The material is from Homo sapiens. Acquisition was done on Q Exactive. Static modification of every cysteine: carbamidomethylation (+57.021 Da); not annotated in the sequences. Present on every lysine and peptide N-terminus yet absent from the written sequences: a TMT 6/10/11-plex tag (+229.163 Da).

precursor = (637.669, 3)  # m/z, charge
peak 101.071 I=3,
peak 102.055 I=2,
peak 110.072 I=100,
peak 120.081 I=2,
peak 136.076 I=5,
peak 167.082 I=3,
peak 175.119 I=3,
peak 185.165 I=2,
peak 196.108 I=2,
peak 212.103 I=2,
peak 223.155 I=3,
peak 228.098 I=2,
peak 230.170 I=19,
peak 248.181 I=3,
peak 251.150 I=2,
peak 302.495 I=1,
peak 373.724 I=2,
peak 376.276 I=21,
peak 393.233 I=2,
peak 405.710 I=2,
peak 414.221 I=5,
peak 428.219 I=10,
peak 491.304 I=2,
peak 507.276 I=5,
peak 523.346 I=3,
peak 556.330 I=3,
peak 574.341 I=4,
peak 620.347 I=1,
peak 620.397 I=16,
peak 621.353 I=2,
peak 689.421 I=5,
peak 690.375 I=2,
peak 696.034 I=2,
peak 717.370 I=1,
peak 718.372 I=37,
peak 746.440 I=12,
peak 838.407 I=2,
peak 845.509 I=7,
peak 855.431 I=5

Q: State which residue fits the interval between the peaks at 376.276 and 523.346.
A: Gap of 147.070 observed, consistent with residue mass 147.068 for phenylalanine (F).

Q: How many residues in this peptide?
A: Peptide length = 13 residues.

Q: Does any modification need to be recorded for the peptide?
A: Yes. The peptide carries the following: phosphorylation on S10.

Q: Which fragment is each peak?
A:
- 376.276: y1 +K
- 523.346: y2 +F
- 620.397: y3 +P
- 393.233: b1 +Y
- 507.276: b3 +GG
- 718.372: b5 +PN
- 855.431: b6 +H
- 428.219: b6++
- 689.421: y4-H3PO4
- 746.440: y5-H3PO4
- 373.724: y5-H3PO4++
- 845.509: y6-H3PO4
- 838.407: b6-NH3
- 690.375: a5
- 212.103: internal-PN
- 223.155: internal-HI-CO
- 251.150: internal-HI
- 110.072: H immonium
- 120.081: F immonium
- 136.076: Y immonium
- 230.170: whole tag

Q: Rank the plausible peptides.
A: YGGPNHIVGS[+79.9663]PFK
Certainty: confident, 99%

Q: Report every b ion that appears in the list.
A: b1, b3, b5 and b6.